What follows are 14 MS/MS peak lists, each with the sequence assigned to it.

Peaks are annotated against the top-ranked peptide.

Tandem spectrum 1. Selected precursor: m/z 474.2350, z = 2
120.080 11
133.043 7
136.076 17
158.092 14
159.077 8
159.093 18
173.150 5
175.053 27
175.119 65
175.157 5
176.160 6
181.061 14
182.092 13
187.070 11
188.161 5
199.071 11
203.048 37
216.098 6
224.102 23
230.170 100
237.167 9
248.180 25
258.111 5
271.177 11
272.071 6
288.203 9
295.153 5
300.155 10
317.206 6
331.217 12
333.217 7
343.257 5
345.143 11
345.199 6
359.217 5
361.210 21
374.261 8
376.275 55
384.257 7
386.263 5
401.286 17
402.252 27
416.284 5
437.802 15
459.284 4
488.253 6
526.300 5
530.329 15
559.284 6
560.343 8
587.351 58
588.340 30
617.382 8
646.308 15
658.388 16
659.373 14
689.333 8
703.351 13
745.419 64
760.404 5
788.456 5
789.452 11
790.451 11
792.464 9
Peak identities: y1 (175.119) | y7 (745.419) | y5 (587.351) | b1 (203.048) | a1 (175.053) | y3 (401.286) | y6 (658.388) | y4 (530.329) | y1-17 (158.092) | y2-17 (271.177) | internal SAGE (345.143) | internal GEL (300.155) | y2 (288.203) | imm. C(cam) (133.043) | y3-17 (384.257) | b2-18 (272.071) | internal SAG (216.098) | internal AGE (258.111)
Match: (+42.01)-C(+57.02)SAGELLR, 0.99
Precursor mass error: +1.3 ppm

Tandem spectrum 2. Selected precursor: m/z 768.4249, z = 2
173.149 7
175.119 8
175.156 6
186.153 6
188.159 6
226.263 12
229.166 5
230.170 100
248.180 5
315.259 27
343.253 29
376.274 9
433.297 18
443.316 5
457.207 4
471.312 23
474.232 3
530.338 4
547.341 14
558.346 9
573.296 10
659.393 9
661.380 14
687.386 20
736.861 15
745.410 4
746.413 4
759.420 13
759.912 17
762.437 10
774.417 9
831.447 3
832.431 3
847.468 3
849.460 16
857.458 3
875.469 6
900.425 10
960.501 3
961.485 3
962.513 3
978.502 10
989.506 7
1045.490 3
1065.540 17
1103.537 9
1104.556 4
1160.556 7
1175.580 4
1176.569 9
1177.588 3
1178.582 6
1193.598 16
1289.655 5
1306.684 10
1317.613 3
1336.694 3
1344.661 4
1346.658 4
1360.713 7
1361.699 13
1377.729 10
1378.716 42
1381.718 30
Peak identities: cleaved tag (230.170) | b1 (343.253) | a1 (315.259) | b2 (471.312) | b4 (687.386) | y2 (433.297) | y8 (1065.540) | prec-17^2+ (759.912) | y9 (1193.598) | y6 (849.460) | y3 (547.341) | y4 (661.380) | prec-18^2+ (759.420) | y5 (762.437) | y7 (978.502) | b3 (558.346) | b8 (1103.537) | y9-17 (1176.569) | a4 (659.393) | b5 (774.417) | y1 (376.274) | b9 (1160.556) | b7 (989.506) | b6 (875.469) | a2 (443.316) | y9-18 (1175.580) | y5-17 (745.410) | y7-17 (961.485) | a6 (847.468) | b6-18 (857.458) | y6-17 (832.431) | y6-18 (831.447) | y7-18 (960.501)
Match: (+229.16)-LQSESTNNGK(+229.16), 0.99
Precursor mass error: -0.3 ppm

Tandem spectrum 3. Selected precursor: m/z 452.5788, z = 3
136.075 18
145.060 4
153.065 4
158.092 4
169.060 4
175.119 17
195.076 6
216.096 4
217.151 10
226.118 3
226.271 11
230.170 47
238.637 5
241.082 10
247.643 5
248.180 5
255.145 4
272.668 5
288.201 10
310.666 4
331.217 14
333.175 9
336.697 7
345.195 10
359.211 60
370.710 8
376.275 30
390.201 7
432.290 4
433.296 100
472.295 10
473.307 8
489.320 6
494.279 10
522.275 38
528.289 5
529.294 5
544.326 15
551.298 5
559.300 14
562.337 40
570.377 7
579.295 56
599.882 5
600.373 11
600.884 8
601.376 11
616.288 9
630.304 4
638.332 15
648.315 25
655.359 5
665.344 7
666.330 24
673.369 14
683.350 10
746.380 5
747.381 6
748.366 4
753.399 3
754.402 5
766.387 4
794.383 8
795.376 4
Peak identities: y2 (433.296) | b1 (359.211) | b3 (579.295) | cleaved tag (230.170) | y3 (562.337) | b2 (522.275) | y1 (376.275) | b4-18 (648.315) | b4 (666.330) | imm. Y (136.075) | a4 (638.332) | y3-18 (544.326) | y4-17 (673.369) | a1 (331.217) | y2^2+ (217.151) | a2 (494.279) | y7^3+ (333.175) | b5 (794.383) | y4-18^2+ (336.697) | a3 (551.298) | y3-18^2+ (272.668) | internal SQ (216.096) | internal GS (145.060) | a5 (766.387)
Match: (+229.16)-EYGSQEGK(+229.16), 0.99
Precursor mass error: +0.8 ppm

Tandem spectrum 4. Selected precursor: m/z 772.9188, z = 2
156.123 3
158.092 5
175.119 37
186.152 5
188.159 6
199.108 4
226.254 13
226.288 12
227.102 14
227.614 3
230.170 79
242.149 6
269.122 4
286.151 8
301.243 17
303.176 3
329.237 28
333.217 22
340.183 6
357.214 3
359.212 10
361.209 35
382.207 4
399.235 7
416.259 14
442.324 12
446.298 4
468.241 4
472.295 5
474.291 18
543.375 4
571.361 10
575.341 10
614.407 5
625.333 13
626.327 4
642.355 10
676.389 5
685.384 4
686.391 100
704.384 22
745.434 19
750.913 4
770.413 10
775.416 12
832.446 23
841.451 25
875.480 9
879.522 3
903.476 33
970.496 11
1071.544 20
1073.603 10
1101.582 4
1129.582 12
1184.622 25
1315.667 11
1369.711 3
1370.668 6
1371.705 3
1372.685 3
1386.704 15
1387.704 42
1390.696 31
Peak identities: cleaved tag (230.170) | y1 (175.119) | b1 (361.209) | b7 (903.476) | y8 (841.451) | y11 (1184.622) | b6 (832.446) | b4 (704.384) | a1 (333.217) | y10 (1071.544) | b2 (474.291) | y3 (416.259) | internal PE (227.102) | y5-17 (625.333) | b5 (775.416) | b9 (1129.582) | y9 (970.496) | y5 (642.355) | y7 (770.413) | b3 (575.341) | a7 (875.480) | y2-17 (286.151) | y3-17 (399.235) | internal LQ (242.149) | internal PEL (340.183) | y1-17 (158.092) | a4 (676.389) | a2 (446.298) | a9 (1101.582) | internal PELQ (468.241) | internal PE-28 (199.108) | y2 (303.176)
Match: (+229.16)-MLTEAGAPELQR, 0.99
Precursor mass error: -0.0 ppm

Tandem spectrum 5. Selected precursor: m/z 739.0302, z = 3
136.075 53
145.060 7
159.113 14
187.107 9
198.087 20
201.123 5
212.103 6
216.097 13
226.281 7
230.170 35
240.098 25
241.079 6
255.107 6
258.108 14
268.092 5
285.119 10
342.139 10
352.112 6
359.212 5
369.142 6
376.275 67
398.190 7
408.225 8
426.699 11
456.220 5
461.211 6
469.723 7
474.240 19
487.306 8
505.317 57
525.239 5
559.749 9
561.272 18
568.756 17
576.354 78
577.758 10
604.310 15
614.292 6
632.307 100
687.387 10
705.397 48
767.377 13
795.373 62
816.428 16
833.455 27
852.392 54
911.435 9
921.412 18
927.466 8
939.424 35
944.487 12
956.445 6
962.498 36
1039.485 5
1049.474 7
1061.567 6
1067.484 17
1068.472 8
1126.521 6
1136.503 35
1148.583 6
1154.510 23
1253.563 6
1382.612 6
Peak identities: b4 (632.307) | y3 (576.354) | y1 (376.275) | b5 (795.373) | y2 (505.317) | b6 (852.392) | imm. Y (136.075) | y4 (705.397) | y6 (962.498) | cleaved tag (230.170) | b9-18 (1136.503) | b7 (939.424) | y5 (833.455) | internal EQ-18 (240.098) | b9 (1154.510) | internal SQ-18 (198.087) | b2 (474.240) | b7-18 (921.412) | b3 (561.272) | b8 (1067.484) | y5-17 (816.428) | a4 (604.310) | internal SV-28 (159.113) | internal EQ (258.108) | internal SQ (216.097) | a5 (767.377) | y6-18 (944.487) | y4-18 (687.387) | a7 (911.435) | internal SV (187.107) | y5-18^2+ (408.225) | y2-18 (487.306) | b8-18 (1049.474) | internal GS (145.060) | b4-18 (614.292) | y7 (1061.567) | a9 (1126.521) | a8 (1039.485) | b1 (359.212)
Match: (+229.16)-EDSAYGSQSVEQEAEK(+229.16), 0.99
Precursor mass error: -0.3 ppm

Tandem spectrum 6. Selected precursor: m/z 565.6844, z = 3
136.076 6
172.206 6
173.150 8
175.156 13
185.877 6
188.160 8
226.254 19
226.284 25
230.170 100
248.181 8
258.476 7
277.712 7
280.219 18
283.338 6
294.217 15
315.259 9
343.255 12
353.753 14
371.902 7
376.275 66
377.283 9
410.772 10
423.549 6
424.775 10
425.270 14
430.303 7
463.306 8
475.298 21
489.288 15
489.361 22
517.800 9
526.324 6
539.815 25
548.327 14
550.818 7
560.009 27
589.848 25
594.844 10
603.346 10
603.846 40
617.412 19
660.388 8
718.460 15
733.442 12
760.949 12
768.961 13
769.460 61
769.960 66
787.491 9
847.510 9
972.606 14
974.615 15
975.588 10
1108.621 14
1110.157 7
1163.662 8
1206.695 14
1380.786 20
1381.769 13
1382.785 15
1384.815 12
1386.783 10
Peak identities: cleaved tag (230.170) | y1 (376.275) | b6^2+ (603.846) | prec-17^3+ (560.009) | b5^2+ (539.815) | y2 (489.361) | y3 (617.412) | y4 (718.460) | b4^2+ (489.288) | b1^2+ (294.217) | y7 (1108.621) | b6 (1206.695) | b6-18^2+ (594.844) | b3^2+ (424.775) | y5 (847.510) | b7^2+ (660.388)
Match: (+229.16)-K(+229.16)FNETQIK(+229.16), 0.99
Precursor mass error: -1.3 ppm

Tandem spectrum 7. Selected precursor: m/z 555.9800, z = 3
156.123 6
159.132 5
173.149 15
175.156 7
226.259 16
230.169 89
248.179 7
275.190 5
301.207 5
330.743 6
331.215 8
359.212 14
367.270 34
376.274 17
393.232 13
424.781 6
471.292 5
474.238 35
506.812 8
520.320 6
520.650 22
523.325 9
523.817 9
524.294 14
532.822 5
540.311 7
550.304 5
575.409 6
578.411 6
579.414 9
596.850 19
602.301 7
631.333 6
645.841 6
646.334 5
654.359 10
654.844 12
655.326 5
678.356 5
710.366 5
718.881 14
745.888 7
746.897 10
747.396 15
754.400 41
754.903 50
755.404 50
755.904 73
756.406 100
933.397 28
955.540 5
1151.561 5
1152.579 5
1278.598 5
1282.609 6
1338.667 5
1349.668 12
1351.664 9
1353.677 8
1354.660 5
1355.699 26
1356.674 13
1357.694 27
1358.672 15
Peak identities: cleaved tag (230.169) | b2 (474.238) | y2^2+ (367.270) | b6 (933.397) | y6^2+ (596.850) | y1 (376.274) | b1 (359.212) | y7^2+ (654.359) | y5-18^2+ (523.817) | a1 (331.215) | b3 (602.301) | y3^2+ (424.781) | prec-17^3+ (550.304) | y5^2+ (532.822)
Match: (+229.16)-EDQSEDK(+229.16)K(+229.16), 0.99
Precursor mass error: -0.5 ppm

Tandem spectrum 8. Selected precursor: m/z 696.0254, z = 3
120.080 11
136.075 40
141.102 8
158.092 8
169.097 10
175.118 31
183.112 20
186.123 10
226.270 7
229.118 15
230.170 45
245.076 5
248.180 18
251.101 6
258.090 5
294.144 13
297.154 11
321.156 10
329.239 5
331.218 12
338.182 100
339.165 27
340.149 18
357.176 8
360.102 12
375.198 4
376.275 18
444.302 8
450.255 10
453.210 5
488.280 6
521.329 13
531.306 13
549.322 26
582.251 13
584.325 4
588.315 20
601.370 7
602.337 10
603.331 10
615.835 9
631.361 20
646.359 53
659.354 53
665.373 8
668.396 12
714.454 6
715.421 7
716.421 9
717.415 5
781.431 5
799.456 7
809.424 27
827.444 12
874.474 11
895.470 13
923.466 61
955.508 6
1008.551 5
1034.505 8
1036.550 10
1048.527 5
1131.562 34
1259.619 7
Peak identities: b5 (659.354) | cleaved tag (230.170) | y9 (1131.562) | y1 (175.118) | b7-18 (809.424) | a5 (631.361) | b4 (588.315) | b3 (531.306) | b7 (827.444) | internal PAQ (297.154) | y7 (874.474) | y8 (1034.505) | y1-17 (158.092) | y10 (1259.619) | y5 (601.370) | y6 (714.454) | y4 (488.280) | b8 (955.508) | b1 (329.239) | y3 (375.198)
Match: (+229.16)-VSDGAPAQPC(+57.02)C(+57.02)LLIAER, 0.99
Precursor mass error: -0.3 ppm

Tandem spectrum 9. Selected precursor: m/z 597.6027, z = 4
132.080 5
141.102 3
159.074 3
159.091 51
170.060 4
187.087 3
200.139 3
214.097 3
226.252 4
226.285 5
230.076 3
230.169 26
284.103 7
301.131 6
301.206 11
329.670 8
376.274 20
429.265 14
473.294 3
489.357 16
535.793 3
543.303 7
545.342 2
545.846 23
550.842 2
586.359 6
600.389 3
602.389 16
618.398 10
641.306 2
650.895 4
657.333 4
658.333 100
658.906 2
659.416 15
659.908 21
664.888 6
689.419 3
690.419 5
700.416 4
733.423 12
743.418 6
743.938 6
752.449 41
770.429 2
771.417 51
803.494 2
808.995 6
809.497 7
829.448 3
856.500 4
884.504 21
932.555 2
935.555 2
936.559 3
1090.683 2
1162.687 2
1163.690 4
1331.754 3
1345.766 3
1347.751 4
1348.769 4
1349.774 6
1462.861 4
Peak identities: b4 (658.333) | imm. W (159.091) | b5 (771.417) | y8^2+ (752.449) | cleaved tag (230.169) | y5^2+ (545.846) | b6 (884.504) | y1 (376.274) | y2 (489.357) | y6^2+ (602.389) | y7^2+ (659.416) | b2 (429.265) | y4 (733.423) | b1 (301.206) | y3 (618.398) | b3 (543.303) | y9^2+ isotope (809.497) | y8-17^2+ (743.938) | y9^2+ (808.995) | a5 (743.418) | internal WN (301.131) | a6 (856.500) | internal NIK(+229.16)D (700.416) | y7-17^2+ (650.895) | y3-18 (600.389) | internal ND (230.076) | y5 (1090.683) | b4-17 (641.306)
Match: (+229.16)-AQNDLIWNIK(+229.16)DELK(+229.16), 0.99
Precursor mass error: -0.5 ppm

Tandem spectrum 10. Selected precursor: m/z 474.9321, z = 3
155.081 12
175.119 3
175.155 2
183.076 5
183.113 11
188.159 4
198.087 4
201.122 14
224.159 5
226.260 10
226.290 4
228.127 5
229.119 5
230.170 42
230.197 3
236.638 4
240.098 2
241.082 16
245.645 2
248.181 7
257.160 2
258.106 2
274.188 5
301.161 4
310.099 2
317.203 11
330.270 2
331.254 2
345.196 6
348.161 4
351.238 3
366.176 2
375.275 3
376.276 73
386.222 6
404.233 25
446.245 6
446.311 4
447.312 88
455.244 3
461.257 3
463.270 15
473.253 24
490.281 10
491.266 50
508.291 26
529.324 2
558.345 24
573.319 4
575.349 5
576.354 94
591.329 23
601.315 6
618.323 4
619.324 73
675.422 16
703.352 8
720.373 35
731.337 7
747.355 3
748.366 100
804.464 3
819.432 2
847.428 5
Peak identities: b5 (748.366) | y3 (576.354) | y2 (447.312) | y1 (376.276) | b4 (619.324) | b3 (491.266) | cleaved tag (230.170) | a5 (720.373) | b2 (404.233) | y3-18 (558.345) | b3-18 (473.253) | a4 (591.329) | y4 (675.422) | a3 (463.270) | internal EV-28 (201.122) | b1 (317.203) | b5-17 (731.337) | b2-18 (386.222) | b4-18 (601.315) | internal EV (229.119) | y2^2+ (224.159) | b6 (847.428) | y5 (804.464) | internal QE (258.106) | internal QE-18 (240.098)
Match: (+229.16)-SSSQEVEAK(+229.16), 0.99
Precursor mass error: -1.6 ppm

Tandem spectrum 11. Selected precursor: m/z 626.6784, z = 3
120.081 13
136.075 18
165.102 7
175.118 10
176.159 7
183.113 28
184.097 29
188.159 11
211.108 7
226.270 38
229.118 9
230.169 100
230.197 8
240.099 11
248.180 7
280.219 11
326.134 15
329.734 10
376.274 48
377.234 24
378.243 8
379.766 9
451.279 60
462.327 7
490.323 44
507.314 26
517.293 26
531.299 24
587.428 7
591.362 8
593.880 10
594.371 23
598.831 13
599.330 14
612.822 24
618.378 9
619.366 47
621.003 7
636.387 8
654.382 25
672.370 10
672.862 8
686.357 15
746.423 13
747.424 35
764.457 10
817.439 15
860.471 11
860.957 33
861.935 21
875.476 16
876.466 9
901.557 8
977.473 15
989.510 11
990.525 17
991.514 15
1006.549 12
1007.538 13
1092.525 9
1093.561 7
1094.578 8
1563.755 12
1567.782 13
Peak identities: cleaved tag (230.169) | b4^2+ (451.279) | y1 (376.274) | y2 (507.314) | y3 (654.382) | b6^2+ (612.822) | b5^2+ (531.299) | imm. Y (136.075) | b7^2+ (686.357) | y4 (817.439) | y5 (977.473) | imm. F (120.081) | b2^2+ (329.734) | b4 (901.557) | b1 (587.428) | prec-17^3+ (621.003)
Match: (+229.16)-K(+229.16)AQDC(+57.02)YFMK(+229.16), 0.99
Precursor mass error: -0.8 ppm

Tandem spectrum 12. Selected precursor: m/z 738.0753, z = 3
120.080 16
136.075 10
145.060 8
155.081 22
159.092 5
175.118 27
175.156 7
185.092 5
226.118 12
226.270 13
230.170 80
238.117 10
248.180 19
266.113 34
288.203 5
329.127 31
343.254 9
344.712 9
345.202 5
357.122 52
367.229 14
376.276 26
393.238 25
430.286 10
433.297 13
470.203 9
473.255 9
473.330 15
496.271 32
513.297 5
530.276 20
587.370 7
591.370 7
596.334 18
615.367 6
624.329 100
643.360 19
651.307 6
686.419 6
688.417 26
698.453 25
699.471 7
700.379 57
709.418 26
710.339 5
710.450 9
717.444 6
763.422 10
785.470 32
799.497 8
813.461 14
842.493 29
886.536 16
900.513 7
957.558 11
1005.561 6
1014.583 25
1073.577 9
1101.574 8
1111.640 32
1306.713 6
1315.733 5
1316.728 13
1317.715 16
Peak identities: cleaved tag (230.170) | b6 (700.379) | a7 (785.470) | y11 (1111.640) | y1 (175.118) | y6 (698.453) | y10 (1014.583) | b4 (530.276) | b5 (643.360) | y8 (886.536) | b7 (813.461) | internal PGA (226.118) | y9 (957.558) | b3 (473.255) | a11 (1073.577) | b11 (1101.574) | y7 (799.497) | b8 (900.513) | a5 (615.367) | b1 (345.202)
Match: (+229.16)-DGAGLGLSGGSPGASTPVLLTR, 0.99
Precursor mass error: -1.0 ppm

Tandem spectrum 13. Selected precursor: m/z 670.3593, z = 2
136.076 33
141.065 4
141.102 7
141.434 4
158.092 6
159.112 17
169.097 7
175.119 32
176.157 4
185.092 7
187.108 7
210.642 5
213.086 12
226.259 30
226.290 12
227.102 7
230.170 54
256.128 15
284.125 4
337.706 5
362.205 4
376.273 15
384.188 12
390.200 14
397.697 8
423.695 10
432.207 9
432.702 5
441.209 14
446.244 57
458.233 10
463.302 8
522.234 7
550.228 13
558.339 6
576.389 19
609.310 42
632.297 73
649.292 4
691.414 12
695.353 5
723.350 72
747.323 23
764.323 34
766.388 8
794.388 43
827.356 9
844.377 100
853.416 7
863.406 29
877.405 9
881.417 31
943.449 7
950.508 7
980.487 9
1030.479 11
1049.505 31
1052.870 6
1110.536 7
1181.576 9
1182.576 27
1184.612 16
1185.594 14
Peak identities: cleaved tag (230.170) | b4 (764.323) | y3 (576.389) | y1 (376.273) | b1 (390.200) | b2 (550.228) | y4 (691.414) | b5 (877.405) | y2 (463.302) | a2 (522.234) | y6 (950.508) | a1 (362.205) | b3 (649.292)
Match: (+229.16)-C(+57.02)C(+57.02)VDLSK(+229.16), 0.90
Precursor mass error: -0.1 ppm

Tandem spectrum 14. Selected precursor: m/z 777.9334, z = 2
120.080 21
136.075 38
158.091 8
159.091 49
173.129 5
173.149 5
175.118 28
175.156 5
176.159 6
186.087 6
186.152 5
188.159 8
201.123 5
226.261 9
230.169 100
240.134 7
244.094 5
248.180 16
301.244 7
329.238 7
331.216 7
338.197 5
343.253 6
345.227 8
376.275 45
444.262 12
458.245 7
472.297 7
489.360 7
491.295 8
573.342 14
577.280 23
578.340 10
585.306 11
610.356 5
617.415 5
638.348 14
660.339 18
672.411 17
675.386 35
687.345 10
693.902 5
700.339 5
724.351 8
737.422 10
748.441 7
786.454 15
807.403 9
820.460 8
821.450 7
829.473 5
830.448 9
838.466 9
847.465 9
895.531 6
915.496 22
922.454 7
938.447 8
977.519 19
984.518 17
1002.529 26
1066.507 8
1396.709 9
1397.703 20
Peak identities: cleaved tag (230.169) | y1 (376.275) | imm. F (120.080) | b4 (660.339) | b2 (444.262) | b5 (807.403) | b7 (1066.507) | b6 (938.447) | a1 (301.244) | b1 (329.238) | y2 (489.360) | y5 (895.531) | y3 (617.415)
Match: (+229.16)-VDTDFMQLK(+229.16), 0.99
Precursor mass error: -0.4 ppm

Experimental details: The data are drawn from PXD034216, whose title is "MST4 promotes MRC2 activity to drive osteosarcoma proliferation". The sample was sourced from Homo sapiens. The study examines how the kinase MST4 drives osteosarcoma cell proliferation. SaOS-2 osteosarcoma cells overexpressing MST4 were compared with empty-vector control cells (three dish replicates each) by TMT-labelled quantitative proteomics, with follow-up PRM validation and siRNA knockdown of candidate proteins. Experimental condition: strain: SaOS-2; material: osteosarcoma cells; tmt mix: MST4 overexpression and empty vector control, three replicates each. Digestion protease: trypsin. Measured on Orbitrap Fusion (HCD).